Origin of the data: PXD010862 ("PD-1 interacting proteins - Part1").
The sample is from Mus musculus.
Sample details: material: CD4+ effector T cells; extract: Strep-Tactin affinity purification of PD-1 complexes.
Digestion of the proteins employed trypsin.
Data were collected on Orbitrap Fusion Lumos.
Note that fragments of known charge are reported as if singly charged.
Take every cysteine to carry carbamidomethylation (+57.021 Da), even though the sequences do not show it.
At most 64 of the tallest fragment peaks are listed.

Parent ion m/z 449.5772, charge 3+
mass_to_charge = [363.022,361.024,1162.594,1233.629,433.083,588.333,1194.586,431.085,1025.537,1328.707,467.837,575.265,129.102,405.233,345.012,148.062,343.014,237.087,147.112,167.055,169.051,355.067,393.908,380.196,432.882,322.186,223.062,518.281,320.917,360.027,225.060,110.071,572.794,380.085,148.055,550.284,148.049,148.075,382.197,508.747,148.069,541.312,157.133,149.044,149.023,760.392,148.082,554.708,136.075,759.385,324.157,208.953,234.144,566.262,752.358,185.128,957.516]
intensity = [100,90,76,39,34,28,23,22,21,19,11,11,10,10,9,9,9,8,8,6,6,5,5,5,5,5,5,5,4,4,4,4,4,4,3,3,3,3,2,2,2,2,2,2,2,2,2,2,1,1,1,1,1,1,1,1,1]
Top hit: IAHGKDHPTAATK
How sure: near certain
Elemental formula: C58H95N19O18 | Monoisotopic mass: 1345.7102 Da | Precursor error: -0.4 ppm | Cleavages seen: 6 of 12 | Neutral mass: 1345.710 Da | Residues whose order the peaks leave open: G4-H7, P8-A11
Assigned peaks: y1 = 147.112; y6 = 588.333; y10 = 1025.537; y11 = 1162.594; y12 = 1233.629; b2 = 185.128; b3 = 322.186; b7 = 759.385; b7++ = 380.196; b11++ = 550.284; y1-H2O = 129.102; y11-H2O++ = 572.794; a2 = 157.133; H immonium = 110.071